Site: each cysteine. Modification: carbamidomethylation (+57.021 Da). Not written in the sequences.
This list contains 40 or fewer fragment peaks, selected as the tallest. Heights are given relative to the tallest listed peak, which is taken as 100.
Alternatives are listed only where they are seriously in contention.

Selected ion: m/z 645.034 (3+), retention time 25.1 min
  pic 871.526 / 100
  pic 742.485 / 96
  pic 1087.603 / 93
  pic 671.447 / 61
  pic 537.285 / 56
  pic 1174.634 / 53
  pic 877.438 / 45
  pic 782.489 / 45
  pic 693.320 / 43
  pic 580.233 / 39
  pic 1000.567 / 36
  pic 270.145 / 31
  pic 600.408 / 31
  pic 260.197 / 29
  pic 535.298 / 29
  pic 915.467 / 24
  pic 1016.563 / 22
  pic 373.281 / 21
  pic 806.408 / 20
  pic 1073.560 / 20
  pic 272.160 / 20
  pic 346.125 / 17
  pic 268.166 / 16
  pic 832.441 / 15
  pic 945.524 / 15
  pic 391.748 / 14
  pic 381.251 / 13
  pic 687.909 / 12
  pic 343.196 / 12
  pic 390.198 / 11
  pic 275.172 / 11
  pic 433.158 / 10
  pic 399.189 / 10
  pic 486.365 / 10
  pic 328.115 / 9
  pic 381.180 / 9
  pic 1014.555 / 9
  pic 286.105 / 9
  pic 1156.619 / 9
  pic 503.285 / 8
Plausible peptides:
  ASAESIKLDVHPANLIVR (about even)
Neutral mass: 1932.080 Da
Peak assignments: 782.49 -> y_7; 391.75 -> y_7(2+); 687.91 -> y_12(2+); 915.47 -> b_9; 1014.56 -> b_10
Likely also present: SEPVAIIGMGCR/2 at m/z 645.32, with 580.23 -> y_5; 693.32 -> y_6; 877.44 -> y_8; 1073.56 -> y_10

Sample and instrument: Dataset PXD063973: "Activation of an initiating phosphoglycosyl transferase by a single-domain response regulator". Sample source (organism): Myxococcus xanthus DK 1622. The sample: strain: DK1622 background; material: cells. Peptides were produced with trypsin as the protease. Setup: Orbitrap Exploris 480, HCD.